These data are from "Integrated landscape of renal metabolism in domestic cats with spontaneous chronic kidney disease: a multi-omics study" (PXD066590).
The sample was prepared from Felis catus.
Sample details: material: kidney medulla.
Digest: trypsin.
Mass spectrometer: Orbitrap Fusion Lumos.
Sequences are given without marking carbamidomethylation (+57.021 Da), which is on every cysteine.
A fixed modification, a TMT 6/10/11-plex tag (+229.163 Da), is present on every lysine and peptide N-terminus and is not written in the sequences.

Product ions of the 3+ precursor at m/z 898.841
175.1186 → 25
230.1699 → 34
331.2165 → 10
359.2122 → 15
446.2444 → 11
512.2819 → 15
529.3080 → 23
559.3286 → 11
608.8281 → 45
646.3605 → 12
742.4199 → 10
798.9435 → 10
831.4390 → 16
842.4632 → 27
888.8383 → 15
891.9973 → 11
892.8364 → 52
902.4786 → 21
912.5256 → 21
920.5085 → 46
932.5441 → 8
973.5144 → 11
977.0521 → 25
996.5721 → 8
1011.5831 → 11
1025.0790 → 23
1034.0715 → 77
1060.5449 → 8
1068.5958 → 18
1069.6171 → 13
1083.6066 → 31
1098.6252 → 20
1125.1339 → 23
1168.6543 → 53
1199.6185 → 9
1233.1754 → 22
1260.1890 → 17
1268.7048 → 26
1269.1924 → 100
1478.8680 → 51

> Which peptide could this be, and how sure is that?
ESLSGQAASRPLVASVGLNVPASVR - 99%

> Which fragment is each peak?
175.12: y1, 230.17: tag ion, 331.22: a1, 359.21: b1, 446.24: b2, 512.28: y5-NH3, 529.31: y5, 559.33: b3, 608.83: b10++, 646.36: b4, 742.42: y7, 798.94: b14++, 831.44: b6, 842.46: b15++, 892.00: b16++, 892.84: precursor-H2O+++, 902.48: b7, 912.53: y9, 920.51: b17++, 932.54: y19++, 973.51: b8, 977.05: b18++, 996.57: y20++, 1025.08: y21++, 1034.07: b19++, 1060.54: b9, 1068.60: y22++, 1083.61: b20++, 1098.63: y11, 1125.13: y23++, 1168.65: y24++, 1199.62: b10-NH3, 1478.87: y15

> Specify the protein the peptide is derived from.
Cytochrome b-c1 complex subunit Rieske, mitochondrial (UQCRFS1, A0ABI7W692), residues 53 to 77.